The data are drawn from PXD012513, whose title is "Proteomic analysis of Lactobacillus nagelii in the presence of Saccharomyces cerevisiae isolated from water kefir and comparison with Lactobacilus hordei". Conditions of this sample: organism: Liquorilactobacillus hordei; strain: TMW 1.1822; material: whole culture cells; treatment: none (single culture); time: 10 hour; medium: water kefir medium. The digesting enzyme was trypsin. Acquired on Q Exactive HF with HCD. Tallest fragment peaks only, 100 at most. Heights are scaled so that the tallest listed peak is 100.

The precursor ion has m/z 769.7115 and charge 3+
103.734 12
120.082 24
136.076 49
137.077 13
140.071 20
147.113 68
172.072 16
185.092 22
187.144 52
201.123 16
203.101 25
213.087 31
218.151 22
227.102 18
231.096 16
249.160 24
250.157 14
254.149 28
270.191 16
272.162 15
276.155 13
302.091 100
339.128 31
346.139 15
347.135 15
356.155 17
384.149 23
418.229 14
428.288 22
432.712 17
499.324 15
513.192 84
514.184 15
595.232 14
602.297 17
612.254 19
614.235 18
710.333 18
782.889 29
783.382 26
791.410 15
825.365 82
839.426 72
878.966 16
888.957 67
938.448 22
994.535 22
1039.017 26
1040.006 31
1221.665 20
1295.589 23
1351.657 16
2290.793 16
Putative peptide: ETGNEVLRLPEMLDM[Oxidation]TSVEK [very high]
Calculated monoisotopic mass: 2306.1134 Da; Mass error: -0.3 ppm; Bonds covered: 10 of 19; Source protein: Lactate dehydrogenase (BSQ49_06755, A0A3S6QQF8); Position in protein: 22-41; Taxon: Liquorilactobacillus hordei; Measured neutral mass: 2306.113 Da
Ion assignments: 147.113 is y1+; 276.155 is y2+; 710.333 is y6+; 825.365 is y7+; 938.448 is y8+; 1295.589 is y11+; 782.889 is y13++; 839.426 is y14++; 888.957 is y15++; 1039.017 is y18++; 231.096 is b2+; 213.087 is b2-H2O+; 384.149 is b4-H2O+; 513.192 is b5-H2O+; 514.184 is b5-NH3+; 612.254 is b6-H2O+; 994.535 is b9-H2O+; 1351.657 is b12-H2O+; 203.101 is a2+; 172.072 is internal-GN; 227.102 is internal-PE; 270.191 is internal-LR